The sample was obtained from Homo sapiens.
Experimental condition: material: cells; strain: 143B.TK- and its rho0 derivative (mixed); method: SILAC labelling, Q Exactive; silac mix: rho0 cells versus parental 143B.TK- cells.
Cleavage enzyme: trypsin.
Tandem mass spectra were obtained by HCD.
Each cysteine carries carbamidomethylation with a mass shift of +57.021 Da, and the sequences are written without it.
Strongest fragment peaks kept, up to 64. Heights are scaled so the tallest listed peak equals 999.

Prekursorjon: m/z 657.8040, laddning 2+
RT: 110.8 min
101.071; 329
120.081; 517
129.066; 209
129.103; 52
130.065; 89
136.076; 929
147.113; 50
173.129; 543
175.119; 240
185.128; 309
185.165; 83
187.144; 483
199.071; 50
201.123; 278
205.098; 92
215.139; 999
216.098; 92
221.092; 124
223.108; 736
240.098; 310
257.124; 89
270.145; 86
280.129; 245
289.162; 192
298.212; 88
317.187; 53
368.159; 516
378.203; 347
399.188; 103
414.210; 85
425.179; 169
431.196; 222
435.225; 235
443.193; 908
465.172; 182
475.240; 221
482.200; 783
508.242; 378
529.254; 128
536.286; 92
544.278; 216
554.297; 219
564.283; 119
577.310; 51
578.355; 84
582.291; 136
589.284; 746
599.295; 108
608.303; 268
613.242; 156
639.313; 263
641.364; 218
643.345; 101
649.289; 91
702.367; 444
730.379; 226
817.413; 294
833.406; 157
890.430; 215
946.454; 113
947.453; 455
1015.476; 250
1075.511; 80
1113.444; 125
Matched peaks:
mz,ion
175.12,y1+ +R
289.16,y2+ +N
475.24,y3+ +W
589.28,y4+ +N
702.37,y5+ +I
833.41,y6+ +M
890.43,y7+ +G
947.45,y8+ +G
1075.51,y9+ +Q
240.10,b2+ +(-17.03)-QQ
368.16,b3+ +Q
425.18,b4+ +G
482.20,b5+ +G
613.24,b6+ +M
465.17,b5-NH3+
649.29,precursor-NH3++
414.21,int. INW
101.07,immonium Q
Leading candidate: (-17.03)-QQQGGMINWNR (0.99)
Modified residues: cyclisation to pyroglutamate on the N-terminus
Theoretical neutral mass: 1313.5935 Da
Mass error: -0.0 ppm
Explained intensity: 32%
Cleavages seen: 9 of 10
Protein match: Ubiquitin-associated domain-containing protein 2 (UBAC2, Q8NBM4)
Position in protein: 267-277
Taxon: Homo sapiens
Observed mass: 1313.593 Da